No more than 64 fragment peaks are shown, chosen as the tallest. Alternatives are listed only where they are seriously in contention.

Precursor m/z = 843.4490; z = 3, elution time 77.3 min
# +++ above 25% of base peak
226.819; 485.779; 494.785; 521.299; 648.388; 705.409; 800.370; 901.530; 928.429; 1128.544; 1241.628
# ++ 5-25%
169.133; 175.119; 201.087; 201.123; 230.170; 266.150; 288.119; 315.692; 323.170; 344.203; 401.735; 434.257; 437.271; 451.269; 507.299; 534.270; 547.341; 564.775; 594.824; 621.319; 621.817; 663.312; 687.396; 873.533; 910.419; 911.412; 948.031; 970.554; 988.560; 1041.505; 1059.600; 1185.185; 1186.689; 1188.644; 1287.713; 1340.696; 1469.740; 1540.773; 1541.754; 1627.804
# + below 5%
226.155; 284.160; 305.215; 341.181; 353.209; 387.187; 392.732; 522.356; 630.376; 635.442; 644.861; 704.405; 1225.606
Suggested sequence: (+304.21)-EITGPVSAEVISLQHEEMVR
Confidence: 0.99
Competing matches: n/a
Mods: a TMTpro tag on the N-terminus
Elemental formula: C103[13C]7H183N27[15N]2O36S
Precursor mass error: -1.0 ppm
Protein: Probable transaldolase (tal, Q6MRM6)
Residues: 49-68
Measured neutral mass: 2527.325 Da
Order not fixed by the main ion series: P5-V6, E17-V19
Peak assignments: 175.119 is y1, 201.087 is int AE, 201.123 is int IS, 266.150 is int PVS-H2O, 284.160 is int PVS, 288.119 is int SAE, 305.215 is whole tag, 341.181 is int GPVS, 387.187 is int VSAE, 434.257 is b1, 534.270 is y4, 547.341 is b2, 564.775 is y9²⁺, 621.319 is y10²⁺, 621.817 is y10²⁺ M+1, 630.376 is b3-H2O, 648.388 is b3, 663.312 is y5, 687.396 is b4-H2O, 705.409 is b4, 800.370 is y6, 873.533 is a6, 901.530 is b6, 910.419 is y7-H2O, 928.429 is y7, 970.554 is b7-H2O, 988.560 is b7, 1041.505 is y8, 1059.600 is b8, 1128.544 is y9, 1188.644 is b9, 1241.628 is y10, 1287.713 is b10, 1340.696 is y11, 1469.740 is y12, 1540.773 is y13, 1627.804 is y14

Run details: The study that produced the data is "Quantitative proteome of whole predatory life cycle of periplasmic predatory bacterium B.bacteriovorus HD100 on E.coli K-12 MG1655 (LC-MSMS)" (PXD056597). The origin of the sample is Bdellovibrio bacteriovorus HD100. Sample details: strain: HD100 and K-12 MG1655; material: cell pellet; genotype: wild type; medium: Ca/HEPES buffer. The peptides come from proteins digested with trypsin. Instrument | Orbitrap Fusion Lumos.